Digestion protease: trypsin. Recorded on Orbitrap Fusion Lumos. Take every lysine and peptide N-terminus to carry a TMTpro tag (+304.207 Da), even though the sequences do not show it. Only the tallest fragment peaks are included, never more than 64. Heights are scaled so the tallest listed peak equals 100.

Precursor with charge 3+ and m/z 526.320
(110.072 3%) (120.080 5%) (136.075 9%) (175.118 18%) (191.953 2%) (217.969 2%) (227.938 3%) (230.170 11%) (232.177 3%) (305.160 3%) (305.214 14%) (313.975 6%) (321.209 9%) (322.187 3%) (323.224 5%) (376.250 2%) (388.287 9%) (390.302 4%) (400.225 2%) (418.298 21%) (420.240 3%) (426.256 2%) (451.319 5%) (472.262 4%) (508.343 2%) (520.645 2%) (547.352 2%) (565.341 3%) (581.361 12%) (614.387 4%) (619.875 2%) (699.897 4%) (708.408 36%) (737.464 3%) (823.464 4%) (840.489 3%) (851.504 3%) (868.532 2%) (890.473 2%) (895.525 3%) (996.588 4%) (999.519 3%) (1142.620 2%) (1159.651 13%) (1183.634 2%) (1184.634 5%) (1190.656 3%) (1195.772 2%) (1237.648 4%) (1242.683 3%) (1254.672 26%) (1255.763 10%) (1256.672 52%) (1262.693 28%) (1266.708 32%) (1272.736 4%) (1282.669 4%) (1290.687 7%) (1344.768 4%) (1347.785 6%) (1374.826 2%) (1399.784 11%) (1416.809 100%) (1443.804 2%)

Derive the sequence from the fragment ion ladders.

The precursor ion (m/z 526.320, charge 3+) has a neutral mass of 1575.938 Da.

y series, reading in from the C-terminus, initial value water plus a proton (19.018):
y1 175.118: +156.100 = R
y2 322.187: +147.069 = F
y4 868.532: +546.345 = maybe K(+304.21) + N; order not shown
y5 996.588: +128.056 = Q
y6 1159.651: +163.063 = Y
MH+ - last y ion: 417.29 = L/I with the terminal +304.21

With a proton (1.007) as the starting point, the b ladder from the N-terminus reads:
b1 418.298: +417.291 = L/I with the terminal +304.21
b2 581.361: +163.063 = Y
b4 823.464: +242.103 = maybe N + Q; order not shown
b5 1255.763: +432.299 = K(+304.21)
Last b -> MH+ - H2O (whole peptide): 303.17 = maybe F + R; order not shown

From b 823.464, y 868.532 and the neutral mass: 114.04 = N

The match is LYQNKFR (calculated mass 1575.938 Da). The masses do not tell L from I, so that choice is not read from the ladders.

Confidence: 99%
Peaks accounted for:
120.080 → Imm-F
136.075 → Imm-Y
175.118 → y1
305.160 → y2-NH3
305.214 → tag ion
322.187 → y2
390.302 → a1
418.298 → b1
426.256 → y4-NH3++
520.645 → precursor-NH3+++
581.361 → b2
619.875 → b5-NH3++
737.464 → y3-NH3
823.464 → b4
851.504 → y4-NH3
868.532 → y4
996.588 → y5
1142.620 → y6-NH3
1159.651 → y6
1255.763 → b5